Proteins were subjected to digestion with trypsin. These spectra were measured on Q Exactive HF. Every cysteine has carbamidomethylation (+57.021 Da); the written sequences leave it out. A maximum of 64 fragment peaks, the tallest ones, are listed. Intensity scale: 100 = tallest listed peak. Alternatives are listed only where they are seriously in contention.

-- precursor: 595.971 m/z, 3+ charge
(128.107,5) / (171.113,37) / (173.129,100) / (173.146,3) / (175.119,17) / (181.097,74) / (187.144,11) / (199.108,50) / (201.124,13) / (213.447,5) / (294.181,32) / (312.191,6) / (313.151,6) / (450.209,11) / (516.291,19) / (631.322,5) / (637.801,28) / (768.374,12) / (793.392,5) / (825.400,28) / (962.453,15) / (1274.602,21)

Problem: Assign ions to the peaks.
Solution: int PT-CO 171.113; a2+ 173.129; y1+ 175.119; int PT-H2O 181.097; int PT 199.108; b2+ 201.124; int IPT-H2O 294.181; int IPT 312.191; int PSGA 313.151; int PSGAH 450.209; y4+ 516.291; y5+ 631.322; y12++ 637.801; y6+ 768.374; y15++ 793.392; y7+ 825.400; y8+ 962.453; y12+ 1274.602

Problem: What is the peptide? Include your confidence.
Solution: SIPTLPSGAHGHDNNIR
Reliability: near certain

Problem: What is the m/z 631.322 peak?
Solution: The ion at m/z 631.322 is y5+, corresponding to the last 5 residues (DNNIR), charge 1+.

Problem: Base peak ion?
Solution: For m/z 173.129, the assignment is a2+: the first 2 residues (SI), charge 1+, minus CO.

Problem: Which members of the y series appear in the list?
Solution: y1, y4, y5, y6, y7, y8, y12 and y15.